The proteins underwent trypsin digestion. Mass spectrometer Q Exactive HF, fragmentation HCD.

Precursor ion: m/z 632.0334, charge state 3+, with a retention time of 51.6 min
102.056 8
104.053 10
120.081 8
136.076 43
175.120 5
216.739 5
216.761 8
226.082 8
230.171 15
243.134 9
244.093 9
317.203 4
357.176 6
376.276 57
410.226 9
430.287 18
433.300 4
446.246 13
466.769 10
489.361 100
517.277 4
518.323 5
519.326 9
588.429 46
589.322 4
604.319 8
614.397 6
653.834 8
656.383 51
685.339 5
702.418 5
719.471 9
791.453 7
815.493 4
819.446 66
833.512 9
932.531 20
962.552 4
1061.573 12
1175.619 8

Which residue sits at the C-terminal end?
That is lysine (K).

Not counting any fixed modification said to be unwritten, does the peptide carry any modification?
Yes, the following: a TMT 6/10/11-plex tag on the N-terminus and a TMT 6/10/11-plex tag on K12.

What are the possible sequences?
[+229.1629]-SLPEYLENMVIK[+229.1629]
Match confidence: 0.99

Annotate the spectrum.
y1 376.276
y2 489.361
y3 588.429
y4 719.471
y5 833.512
y6 962.552
b1 317.203
b2 430.287
b4 656.383
b5 819.446
b6 932.531
b7 1061.573
b8 1175.619
a5 791.453
int(EN-H2O) 226.082
int(LE) 243.134
int(EN) 244.093
int(LEN) 357.176
imm E 102.056
imm M 104.053
imm Y 136.076
cleaved tag 230.171

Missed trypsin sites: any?
None present.

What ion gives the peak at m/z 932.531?
m/z 932.531 represents b6, namely the first 6 residues (SLPEYL), charge 1+.

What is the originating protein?
THO complex subunit 1 (Thoc1, A0ABK0LAE4), residues 535 to 546.